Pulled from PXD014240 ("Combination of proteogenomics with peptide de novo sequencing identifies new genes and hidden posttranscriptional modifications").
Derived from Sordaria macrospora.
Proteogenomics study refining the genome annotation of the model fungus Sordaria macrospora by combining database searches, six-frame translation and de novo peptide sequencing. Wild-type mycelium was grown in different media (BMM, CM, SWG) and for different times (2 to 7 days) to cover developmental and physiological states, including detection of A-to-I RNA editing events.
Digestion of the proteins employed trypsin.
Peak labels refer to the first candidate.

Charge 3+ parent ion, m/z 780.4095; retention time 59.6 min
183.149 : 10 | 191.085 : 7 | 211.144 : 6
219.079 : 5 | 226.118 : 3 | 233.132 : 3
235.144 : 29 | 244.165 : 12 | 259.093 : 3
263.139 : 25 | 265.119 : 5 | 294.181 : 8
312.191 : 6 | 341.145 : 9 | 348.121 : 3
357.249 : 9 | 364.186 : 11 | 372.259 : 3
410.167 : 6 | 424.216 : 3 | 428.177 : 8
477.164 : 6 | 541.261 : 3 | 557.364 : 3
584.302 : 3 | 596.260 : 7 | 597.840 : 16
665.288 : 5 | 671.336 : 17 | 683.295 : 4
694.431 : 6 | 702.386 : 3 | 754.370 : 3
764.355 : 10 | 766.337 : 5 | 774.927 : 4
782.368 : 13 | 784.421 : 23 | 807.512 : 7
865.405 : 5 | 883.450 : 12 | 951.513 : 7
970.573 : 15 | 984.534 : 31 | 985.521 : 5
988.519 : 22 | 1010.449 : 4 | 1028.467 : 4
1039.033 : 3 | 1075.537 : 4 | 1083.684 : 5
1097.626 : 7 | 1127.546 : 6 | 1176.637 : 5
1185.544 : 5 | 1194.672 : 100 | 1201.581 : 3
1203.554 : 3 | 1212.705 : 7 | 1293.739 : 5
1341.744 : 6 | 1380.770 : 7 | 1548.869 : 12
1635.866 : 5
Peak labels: y2 (244.165), y3 (372.259), y5 (584.302), y6 (671.336), y7 (784.421), y9 (984.534), y10 (1097.626), y11 (1194.672), y11++ (597.840), y12 (1293.739), y13 (1380.770), y15 (1548.869), y15++ (774.927), y20++ (988.519), y21++ (1039.033), b2 (263.139), b3 (364.186), b11-H2O (1028.467), b12-H2O (1127.546), a2 (235.144), internal PI-CO (183.149), internal PI (211.144), internal PAG (226.118), internal YT (265.119), internal PIT-H2O (294.181), internal PIT (312.191), internal N[Ammonia-loss]DK (341.145), internal SN[Ammonia-loss]DK (428.177)
Proposed sequence: VYTPAGDSPASVPITVLSN[Ammonia-loss]DKPK
Match probability: 0.70
Competing matches: none found
Precursor neutral mass: 2338.207 Da